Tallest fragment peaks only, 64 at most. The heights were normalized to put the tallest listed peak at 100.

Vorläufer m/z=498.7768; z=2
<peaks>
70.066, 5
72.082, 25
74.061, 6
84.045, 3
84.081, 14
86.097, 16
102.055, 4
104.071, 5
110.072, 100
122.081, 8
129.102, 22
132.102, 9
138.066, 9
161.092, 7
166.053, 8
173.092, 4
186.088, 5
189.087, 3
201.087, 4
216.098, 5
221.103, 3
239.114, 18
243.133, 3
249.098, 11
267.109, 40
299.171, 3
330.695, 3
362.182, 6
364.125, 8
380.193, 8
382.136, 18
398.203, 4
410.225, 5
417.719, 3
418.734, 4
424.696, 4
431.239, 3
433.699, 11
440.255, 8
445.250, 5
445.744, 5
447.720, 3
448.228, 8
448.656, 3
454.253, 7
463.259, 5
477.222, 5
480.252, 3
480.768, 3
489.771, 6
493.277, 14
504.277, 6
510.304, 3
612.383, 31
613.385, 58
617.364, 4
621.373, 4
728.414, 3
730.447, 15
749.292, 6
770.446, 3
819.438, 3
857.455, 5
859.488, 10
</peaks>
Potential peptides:
- HELLKTNAA | 99%
Theoretical neutral mass: 995.5400 Da
Error: -0.9 ppm
Cleavages seen: 7 of 8
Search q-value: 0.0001
Species: Homo sapiens
Neutral mass: 995.539 Da
Peak assignments: immonium T = 74.06 | immonium E-18 = 84.05 | immonium K-17 = 84.08 | immonium L/I = 86.10 | immonium E = 102.06 | immonium H = 110.07 | y2 = 161.09 | int(NA) = 186.09 | int(TN) = 216.10 | a2 = 239.11 | int(EL) = 243.13 | b2-18 = 249.10 | b2 = 267.11 | b3-18 = 362.18 | b3 = 380.19 | b7-17^2+ = 410.23 | b7^2+ = 418.73 | b8-18^2+ = 445.25 | b8-17^2+ = 445.74 | b8^2+ = 454.25 | prec-18^2+ = 489.77 | b4 = 493.28 | y5 = 504.28 | y6 = 617.36 | b5 = 621.37 | y7 = 730.45 | b7-17 = 819.44 | y8 = 859.49

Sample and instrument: The sample was sourced from Homo sapiens. The sample: strain: HMy2.C1R transfected with HLA-B*40:02; material: B lymphoblastoid cells; extract: HLA class I-bound peptides (W6/32 immunoaffinity, acid elution). Protease digestion: not performed. Recorded with HCD fragmentation (instrument: Q Exactive).